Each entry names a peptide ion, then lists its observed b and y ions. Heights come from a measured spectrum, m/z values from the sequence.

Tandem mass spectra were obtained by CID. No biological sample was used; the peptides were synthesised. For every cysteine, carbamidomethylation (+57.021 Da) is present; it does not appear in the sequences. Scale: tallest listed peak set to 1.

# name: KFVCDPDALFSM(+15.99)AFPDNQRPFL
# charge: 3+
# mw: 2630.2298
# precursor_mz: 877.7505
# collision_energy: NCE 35
[268.1385]=0.002 "b4 2+"|[276.1707]=0.004 "b2"
[279.1703]=0.007 "y2"|[374.1783]=0.008 "b6 2+"
[375.2391]=0.008 "b3"|[376.2231]=0.111 "y3"
[445.2299]=0.014 "y7 2+"|[467.2104]=0.014 "b8 2+"
[493.7563]=0.237 "y8 2+"|[532.3242]=0.119 "y4"
[535.2697]=0.026 "b4"|[567.2905]=0.111 "y9 2+"
[597.2866]=0.031 "b10 2+"|[602.8091]=0.030 "y10 2+"
[640.8026]=0.035 "b11 2+"|[650.2966]=0.048 "b5"
[660.3828]=0.059 "y5"|[676.3268]=0.047 "y11 2+"
[714.3203]=0.092 "b12 2+"|[719.8428]=0.071 "y12 2+"
[747.3494]=0.133 "b6"|[749.8389]=0.277 "b13 2+"
[774.4257]=0.116 "y6"|[793.3770]=0.058 "y13 2+"
[823.3731]=0.624 "b14 2+"|[849.9191]=0.104 "y14 2+"
[862.3763]=0.043 "b7"|[885.4376]=0.014 "y15 2+"
[889.4526]=0.036 "y7"|[929.4130]=0.038 "b16 2+"
[933.4135]=0.036 "b8"|[986.4344]=1.000 "b17 2+"
[986.5054]=1.000 "y8"|[991.4775]=0.017 "y17 2+"
[1046.4976]=0.075 "b9"|[1050.4637]=0.167 "b18 2+"
[1128.5143]=0.853 "b19 2+"|[1129.0062]=0.853 "y19 2+"
[1133.5739]=0.128 "y9"|[1178.5405]=0.012 "y20 2+"
[1193.5659]=0.137 "b10"|[1204.6110]=0.057 "y10"
[1250.5748]=0.046 "b21 2+"|[1280.5980]=0.020 "b11"
[1351.6464]=0.016 "y11"|[1427.6334]=0.007 "b12"
[1438.6783]=0.017 "y12"|[1498.6705]=0.027 "b13"
[1585.7468]=0.007 "y13"|[1645.7389]=0.048 "b14"
[1769.8679]=0.001 "y15"|[1857.8186]=0.001 "b16"
//

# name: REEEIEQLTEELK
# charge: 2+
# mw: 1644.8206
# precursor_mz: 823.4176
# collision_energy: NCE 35
[260.1969]=0.164 "y2"|[286.1510]=0.044 "b2"
[366.7105]=0.002 "y6 2+"|[389.2395]=0.100 "y3"
[393.6851]=0.014 "b6 2+"|[415.1936]=0.090 "b3"
[430.7398]=0.010 "y7 2+"|[457.7143]=0.026 "b7 2+"
[514.2563]=0.071 "b8 2+"|[518.2820]=0.111 "y4"
[544.2361]=0.250 "b4"|[564.7802]=0.095 "b9 2+"
[616.3245]=0.006 "y10 2+"|[619.3297]=0.268 "y5"
[629.3015]=0.090 "b10 2+"|[657.3203]=0.257 "b5"
[693.8228]=0.053 "b11 2+"|[732.4138]=0.142 "y6"
[745.3671]=0.012 "y12 2+"|[750.3648]=0.021 "b12 2+"
[786.3629]=0.588 "b6"|[860.4724]=0.136 "y7"
[914.4214]=0.456 "b7"|[989.5150]=0.113 "y8"
[1027.5055]=0.639 "b8"|[1102.5990]=0.119 "y9"
[1128.5531]=0.266 "b9"|[1231.6416]=0.087 "y10"
[1257.5957]=0.447 "b10"|[1360.6842]=0.066 "y11"
[1386.6383]=1.000 "b11"|[1489.7268]=0.036 "y12"
[1499.7224]=0.413 "b12"
//

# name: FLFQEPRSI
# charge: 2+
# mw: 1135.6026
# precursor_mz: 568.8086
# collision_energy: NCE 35
[219.1339]=0.025 "y2"|[236.6475]=0.006 "y4 2+"
[261.1598]=0.365 "b2"|[301.1689]=0.003 "y5 2+"
[365.1981]=0.026 "y6 2+"|[375.2350]=0.046 "y3"
[408.2282]=0.158 "b3"|[438.7323]=1.000 "y7 2+"
[459.7452]=0.036 "b7 2+"|[472.2878]=0.946 "y4"
[495.2744]=0.090 "y8 2+"|[503.2613]=0.227 "b8 2+"
[536.2867]=0.190 "b4"|[601.3304]=0.570 "y5"
[665.3293]=0.363 "b5"|[729.3890]=0.468 "y6"
[762.3821]=0.024 "b6"|[876.4574]=0.934 "y7"
[918.4832]=0.047 "b7"|[989.5414]=0.022 "y8"
[1005.5153]=0.019 "b8"
//

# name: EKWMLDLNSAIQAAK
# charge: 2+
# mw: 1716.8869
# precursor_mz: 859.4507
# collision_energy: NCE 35
[258.1448]=0.039 "b2"|[289.1870]=0.056 "y3"
[417.2456]=0.148 "y4"|[444.2242]=0.179 "b3"
[458.2665]=0.026 "y9 2+"|[530.3297]=0.127 "y5"
[559.2710]=0.043 "b9 2+"|[572.3220]=0.057 "y11 2+"
[575.2646]=0.209 "b4"|[601.3668]=0.101 "y6"
[651.3315]=0.014 "b11 2+"|[688.3487]=0.511 "b5"
[688.3988]=0.511 "y7"|[715.3608]=0.022 "b12 2+"
[730.8820]=0.137 "y13 2+"|[750.8794]=0.050 "b13 2+"
[786.3979]=0.146 "b14 2+"|[794.9294]=0.222 "y14 2+"
[802.4418]=0.530 "y8"|[803.3756]=0.435 "b6"
[915.5258]=0.542 "y9"|[916.4597]=0.312 "b7"
[1030.5027]=1.000 "b8"|[1030.5527]=1.000 "y10"
[1117.5347]=0.069 "b9"|[1143.6368]=0.718 "y11"
[1188.5718]=0.051 "b10"|[1274.6772]=0.525 "y12"
[1301.6559]=0.167 "b11"|[1429.7144]=0.122 "b12"
[1460.7566]=0.404 "y13"|[1500.7516]=0.066 "b13"
[1571.7887]=0.087 "b14"|[1588.8516]=0.017 "y14"
//

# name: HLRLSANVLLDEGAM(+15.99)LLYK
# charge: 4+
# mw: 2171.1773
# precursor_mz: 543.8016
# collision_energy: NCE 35
[203.1273]=0.001 "b5 3+"|[204.1293]=0.003 "b3 2+"
[212.1337]=0.005 "y3 2+"|[251.1503]=0.009 "b2"
[304.1874]=0.003 "b5 2+"|[310.1761]=0.393 "y2"
[335.5382]=0.051 "b9 3+"|[339.7059]=0.004 "b6 2+"
[342.1935]=0.035 "y5 2+"|[373.2328]=0.085 "b10 3+"
[377.7120]=0.041 "y6 2+"|[396.7274]=0.048 "b7 2+"
[406.2227]=0.142 "y7 2+"|[407.2514]=0.038 "b3"
[411.5752]=0.038 "b11 3+"|[423.2602]=0.084 "y3"
[446.2616]=0.202 "b8 2+"|[454.5894]=0.173 "b12 3+"
[470.7440]=0.056 "y8 2+"|[473.5965]=0.134 "b13 3+"
[497.2756]=0.134 "b14 3+"|[502.8036]=0.525 "b9 2+"
[520.3354]=0.033 "b4"|[528.2575]=0.166 "y9 2+"
[536.3442]=0.091 "y4"|[559.3456]=0.447 "b10 2+"
[583.9821]=0.457 "b16 3+"|[607.3674]=0.004 "b5"
[616.8591]=0.251 "b11 2+"|[621.6768]=1.000 "b17 3+"
[641.3416]=0.014 "y11 2+"|[641.3521]=0.014 "y17 3+"
[676.0312]=0.066 "b18 3+"|[678.4045]=0.021 "b6"
[681.3804]=0.219 "b12 2+"|[683.3796]=0.125 "y5"
[709.8912]=0.191 "b13 2+"|[745.4097]=0.108 "b14 2+"
[747.8973]=0.012 "y13 2+"|[754.4167]=0.076 "y6"
[783.4158]=0.001 "y14 2+"|[792.4475]=0.004 "b7"
[811.4382]=0.237 "y7"|[818.9274]=0.165 "b15 2+"
[875.4694]=0.255 "b16 2+"|[883.4739]=0.006 "y16 2+"
[891.5159]=0.005 "b8"|[932.0115]=0.090 "b17 2+"
[940.4808]=0.036 "y8"|[1004.6000]=0.003 "b9"
[1055.5078]=0.026 "y9"|[1117.6841]=0.001 "b10"
[1168.5918]=0.003 "y10"
//

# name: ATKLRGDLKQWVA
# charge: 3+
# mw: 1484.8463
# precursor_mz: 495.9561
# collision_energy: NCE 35
[173.0921]=0.059 "b2"|[189.1234]=0.065 "y2"
[285.6897]=0.130 "b5 2+"|[301.1870]=0.016 "b3"
[314.2005]=0.017 "b6 2+"|[316.1818]=0.005 "y5 2+"
[371.7140]=0.330 "b7 2+"|[372.7238]=0.018 "y6 2+"
[375.2027]=0.027 "y3"|[414.2711]=0.120 "b4"
[428.2560]=0.110 "b8 2+"|[430.2372]=0.044 "y7 2+"
[458.7480]=0.054 "y8 2+"|[503.2613]=0.008 "y4"
[536.7985]=0.059 "y9 2+"|[556.3328]=0.382 "b10 2+"
[570.3722]=0.068 "b5"|[593.3406]=0.368 "y10 2+"
[627.3937]=0.053 "b6"|[631.3562]=0.062 "y5"
[649.3724]=0.374 "b11 2+"|[657.3881]=0.644 "y11 2+"
[698.9066]=1.000 "b12 2+"|[707.9119]=0.185 "y12 2+"
[742.4206]=0.060 "b7"|[744.4403]=0.107 "y6"
[855.5047]=0.060 "b8"|[859.4672]=0.006 "y7"
[916.4887]=0.012 "y8"|[983.5997]=0.020 "b9"
[1111.6582]=0.002 "b10"
//

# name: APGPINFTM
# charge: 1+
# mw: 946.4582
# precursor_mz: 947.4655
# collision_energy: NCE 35
[323.1714]=0.014 "b4"|[398.1744]=0.006 "y3"
[436.2554]=0.301 "b5"|[512.2173]=0.273 "y4"
[550.2984]=0.251 "b6"|[625.3014]=0.019 "y5"
[697.3668]=0.450 "b7"|[722.3542]=0.393 "y6"
[779.3756]=1.000 "y7"|[798.4145]=0.444 "b8"
[876.4284]=0.569 "y8"
//

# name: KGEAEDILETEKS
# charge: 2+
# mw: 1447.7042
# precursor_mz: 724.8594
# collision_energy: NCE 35
[234.1448]=0.102 "y2"|[315.1663]=0.023 "b3"
[363.1874]=0.039 "y3"|[372.1821]=0.004 "b7 2+"
[386.2034]=0.031 "b4"|[410.2266]=0.006 "y7 2+"
[464.2351]=0.196 "y4"|[467.7400]=0.009 "y8 2+"
[493.2455]=0.012 "b9 2+"|[515.2460]=0.090 "b5"
[532.2613]=0.007 "y9 2+"|[543.7693]=0.032 "b10 2+"
[593.2777]=0.139 "y5"|[608.2906]=0.034 "b11 2+"
[630.2729]=0.271 "b6"|[632.3011]=0.008 "y11 2+"
[660.8119]=0.021 "y12 2+"|[672.3381]=0.617 "b12 2+"
[706.3618]=0.360 "y6"|[743.3570]=0.241 "b7"
[819.4458]=0.232 "y7"|[856.4411]=0.396 "b8"
[934.4728]=0.118 "y8"|[985.4836]=0.579 "b9"
[1063.5154]=0.066 "y9"|[1086.5314]=0.294 "b10"
[1134.5525]=0.097 "y10"|[1215.5740]=1.000 "b11"
[1263.5951]=0.038 "y11"|[1320.6166]=0.268 "y12"
[1343.6689]=0.007 "b12"
//

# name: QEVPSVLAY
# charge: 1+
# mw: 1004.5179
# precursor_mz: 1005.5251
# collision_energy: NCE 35
[357.1768]=0.061 "b3"|[366.2024]=0.008 "y3"
[454.2296]=0.011 "b4"|[465.2708]=0.010 "y4"
[541.2617]=0.076 "b5"|[552.3028]=0.006 "y5"
[640.3301]=0.236 "b6"|[649.3555]=1.000 "y6"
[748.4240]=0.161 "y7"|[753.4141]=0.325 "b7"
[824.4512]=0.501 "b8"|[877.4666]=0.003 "y8"
//

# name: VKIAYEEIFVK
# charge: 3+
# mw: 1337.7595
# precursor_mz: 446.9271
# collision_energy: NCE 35
[147.1128]=0.143 "y1"|[171.1310]=0.002 "b3 2+"
[197.1284]=0.046 "y3 2+"|[228.1707]=0.214 "b2"
[246.1812]=0.174 "y2"|[253.6705]=0.111 "y4 2+"
[288.1812]=0.195 "b5 2+"|[318.1918]=0.065 "y5 2+"
[341.2547]=0.109 "b3"|[352.7025]=0.644 "b6 2+"
[382.7131]=0.122 "y6 2+"|[393.2496]=0.800 "y3"
[412.2918]=0.204 "b4"|[417.2238]=0.388 "b7 2+"
[464.2448]=0.315 "y7 2+"|[473.7658]=0.119 "b8 2+"
[499.7633]=0.019 "y8 2+"|[506.3337]=0.728 "y4"
[547.3000]=0.218 "b9 2+"|[556.3054]=0.320 "y9 2+"
[575.3552]=0.276 "b5"|[596.8342]=0.066 "b10 2+"
[620.3528]=0.630 "y10 2+"|[635.3763]=1.000 "y5"
[704.3978]=0.194 "b6"|[764.4189]=0.244 "y6"
[833.4404]=0.245 "b7"|[927.4822]=0.055 "y7"
[946.5244]=0.023 "b8"|[998.5193]=0.014 "y8"
[1093.5928]=0.032 "b9"|[1111.6034]=0.003 "y9"
//